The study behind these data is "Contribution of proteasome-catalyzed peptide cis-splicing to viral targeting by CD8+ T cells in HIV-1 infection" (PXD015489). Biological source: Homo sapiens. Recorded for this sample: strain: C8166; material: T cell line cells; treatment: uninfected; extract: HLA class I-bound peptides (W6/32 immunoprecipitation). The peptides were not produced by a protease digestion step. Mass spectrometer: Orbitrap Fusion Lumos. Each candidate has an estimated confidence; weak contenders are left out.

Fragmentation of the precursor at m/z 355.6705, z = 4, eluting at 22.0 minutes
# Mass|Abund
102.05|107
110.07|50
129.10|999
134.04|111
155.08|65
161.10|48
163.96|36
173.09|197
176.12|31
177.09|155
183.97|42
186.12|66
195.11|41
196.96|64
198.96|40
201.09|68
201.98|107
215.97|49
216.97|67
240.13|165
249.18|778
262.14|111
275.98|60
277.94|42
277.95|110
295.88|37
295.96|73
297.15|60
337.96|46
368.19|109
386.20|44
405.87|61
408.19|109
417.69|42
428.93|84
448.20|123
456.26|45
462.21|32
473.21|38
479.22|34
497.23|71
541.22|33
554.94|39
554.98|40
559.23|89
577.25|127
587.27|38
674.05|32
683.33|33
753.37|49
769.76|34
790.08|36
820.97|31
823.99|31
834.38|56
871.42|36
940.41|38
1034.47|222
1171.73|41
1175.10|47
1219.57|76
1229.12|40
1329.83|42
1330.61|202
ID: AEGKAEEKEGEKD
Probability: 0.99
Close rivals: n/a
Calculated mass: 1418.6525 Da | Intensity explained: 29% | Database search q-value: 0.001 | Source protein: Brain acid soluble protein 1 (BASP1, P80723) | Taxon: Homo sapiens | Residues the ladder does not order: A1-E2, G3-K4, A5-E6, E7-K8, G10-E11
Explained peaks: 134.04 (y1); 262.14 (y2); 448.20 (y4); 577.25 (y5); 834.38 (y7); 417.69 (y7(2+)); 1034.47 (y9); 1219.57 (y11); 201.09 (b2); 386.20 (b4); 559.23 (y5-18); 473.21 (y8-18(2+)); 1330.61 (y12-18); 368.19 (b4-18); 173.09 (a2); 102.05 (imm. E)